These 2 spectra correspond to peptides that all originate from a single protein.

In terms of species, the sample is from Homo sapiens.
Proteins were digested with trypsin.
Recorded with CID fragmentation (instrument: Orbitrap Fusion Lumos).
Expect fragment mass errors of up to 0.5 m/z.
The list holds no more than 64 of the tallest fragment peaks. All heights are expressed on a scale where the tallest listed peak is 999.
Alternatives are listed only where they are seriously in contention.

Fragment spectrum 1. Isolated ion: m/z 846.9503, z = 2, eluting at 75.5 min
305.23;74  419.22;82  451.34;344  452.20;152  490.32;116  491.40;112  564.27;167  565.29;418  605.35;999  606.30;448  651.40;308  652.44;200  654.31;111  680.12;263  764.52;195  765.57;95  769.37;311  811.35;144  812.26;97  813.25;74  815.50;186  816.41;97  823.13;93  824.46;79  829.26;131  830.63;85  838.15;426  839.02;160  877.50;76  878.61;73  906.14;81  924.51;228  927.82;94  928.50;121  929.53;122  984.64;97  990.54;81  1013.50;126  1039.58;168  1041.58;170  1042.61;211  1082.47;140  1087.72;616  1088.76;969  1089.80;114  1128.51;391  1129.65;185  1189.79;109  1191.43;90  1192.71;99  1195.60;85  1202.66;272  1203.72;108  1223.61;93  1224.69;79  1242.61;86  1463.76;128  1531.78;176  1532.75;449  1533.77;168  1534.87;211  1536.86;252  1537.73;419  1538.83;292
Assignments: y1+ +K(tmtpro) (451.34), y2+ +N (565.29), y4+ +MD (811.35), y5+ +L (924.51), y6+ +D (1039.58), y7+ +Y (1202.66), b2+ +(tmtpro)-WY (654.31), b3+ +D (769.37), b5+ +LM (1013.50), b6+ +D (1128.51), b7+ +N (1242.61), parent-H2O++ (838.15), y4+ iso1 (812.26), b6+ iso1 (1129.65), y7+ iso1 (1203.72)
Ranking:
- (tmtpro)-WYDLMDNK(tmtpro) - 99%

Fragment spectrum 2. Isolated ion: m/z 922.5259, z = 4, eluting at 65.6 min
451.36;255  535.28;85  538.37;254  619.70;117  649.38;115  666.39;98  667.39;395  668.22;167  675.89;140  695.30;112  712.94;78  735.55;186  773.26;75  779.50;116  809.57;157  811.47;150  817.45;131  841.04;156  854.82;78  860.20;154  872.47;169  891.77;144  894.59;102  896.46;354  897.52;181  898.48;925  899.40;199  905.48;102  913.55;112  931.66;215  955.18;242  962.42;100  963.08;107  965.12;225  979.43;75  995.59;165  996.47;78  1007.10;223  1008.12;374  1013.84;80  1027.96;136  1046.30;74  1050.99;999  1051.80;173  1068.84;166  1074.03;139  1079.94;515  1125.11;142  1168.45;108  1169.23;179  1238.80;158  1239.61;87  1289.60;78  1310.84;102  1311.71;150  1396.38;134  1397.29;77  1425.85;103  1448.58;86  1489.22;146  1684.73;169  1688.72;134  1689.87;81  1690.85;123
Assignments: y1+ +K(tmtpro) (451.36), y2+ +S (538.37), y3+ +E (667.39), y5+ +TQ (896.46), y6+ +V (995.59), y8+ +QD (1238.80), b5++ (735.55), b9++ (955.18), b11++ +VQ (1068.84), b11+++ (712.94), b12++ +L (1125.11), b13+++ +S (779.50), b14+++ +I (817.45), b15++ +Q (1289.60), b15+++ (860.20), b16+++ +D (898.48), b17++ +V (1396.38), b20+++ +TQE (1050.99), b21+++ +S (1079.94), y3-H2O+ (649.38), b18+++ or y20+++ (965.12), y3+ iso1 (668.22), y5+ iso1 (897.52), y6+ iso1 (996.47), y8+ iso1 (1239.61)
Ranking:
- (tmtpro)-K(tmtpro)GNK(tmtpro)EPNPMVQLSIQDVTQESK(tmtpro) - 99%

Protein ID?
Extended synaptotagmin-1 (ESYT1, Q9BSJ8).

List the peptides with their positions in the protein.
KGNKEPNPMVQLSIQDVTQESK (494-515), WYDLMDNK (1092-1099).

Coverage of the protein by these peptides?
30 of 1104 residues, which is 3%.